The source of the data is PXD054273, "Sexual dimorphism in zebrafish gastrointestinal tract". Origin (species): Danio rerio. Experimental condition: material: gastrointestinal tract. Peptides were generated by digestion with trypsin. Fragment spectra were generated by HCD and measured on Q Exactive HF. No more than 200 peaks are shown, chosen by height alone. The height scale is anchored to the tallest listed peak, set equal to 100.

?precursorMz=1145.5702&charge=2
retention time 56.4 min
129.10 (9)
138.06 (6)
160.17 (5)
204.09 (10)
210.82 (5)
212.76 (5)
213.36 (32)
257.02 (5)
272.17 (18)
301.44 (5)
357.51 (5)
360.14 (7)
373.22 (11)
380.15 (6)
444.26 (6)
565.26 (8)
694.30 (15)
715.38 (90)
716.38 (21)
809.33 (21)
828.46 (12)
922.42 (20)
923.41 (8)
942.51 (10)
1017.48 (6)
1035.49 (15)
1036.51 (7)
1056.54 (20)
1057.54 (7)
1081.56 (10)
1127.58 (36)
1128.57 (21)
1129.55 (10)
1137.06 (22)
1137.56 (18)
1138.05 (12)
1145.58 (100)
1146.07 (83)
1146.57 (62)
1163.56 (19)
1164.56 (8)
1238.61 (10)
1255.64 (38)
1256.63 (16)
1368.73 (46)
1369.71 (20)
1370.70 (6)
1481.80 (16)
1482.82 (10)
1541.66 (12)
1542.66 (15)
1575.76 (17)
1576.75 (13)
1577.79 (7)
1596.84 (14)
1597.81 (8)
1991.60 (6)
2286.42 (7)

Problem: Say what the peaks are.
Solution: 272.17: y2+ +PR, 373.22: y3+ +T, 444.26: y4+ +A, 715.38: y7+ +PSS, 828.46: y8+ +L, 942.51: y9+ +N, 1056.54: y10+ +N, 1127.58: y11+ +A, 1255.64: y12+ +Q, 1368.73: y13+ +L, 1481.80: y14+ +I, 1596.84: y15+ +D, 565.26: b5+, 694.30: b6+ +E, 809.33: b7+ +D, 922.42: b8+ +I, 1035.49: b9+ +L, 1163.56: b10+ +Q, 1575.76: b14+, 1238.61: y12-NH3+, 1017.48: b9-H2O+, 1137.06: precursor-NH3++, 380.15: int. SEY, 716.38: y7+ isotope, 1057.54: y10+ isotope, 1128.57: y11+ isotope, 1137.56: precursor-NH3++ isotope, 1164.56: b10+ isotope, 1256.63: y12+ isotope, 1482.82: y14+ isotope

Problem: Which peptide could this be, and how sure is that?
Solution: GKSEYEDILQANNLPSSATPR
Estimated probability: 0.99

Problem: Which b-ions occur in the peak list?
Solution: b5, b6, b7, b8, b9, b10 and b14.

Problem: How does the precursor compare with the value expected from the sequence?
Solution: The calculated m/z comes out at 1145.5691, for an error of +0.9 ppm.

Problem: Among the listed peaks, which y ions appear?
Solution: y2, y3, y4, y7, y8, y9, y10, y11, y12, y13, y14 and y15.

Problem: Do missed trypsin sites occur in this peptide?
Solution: The sequence shows 1: after K2.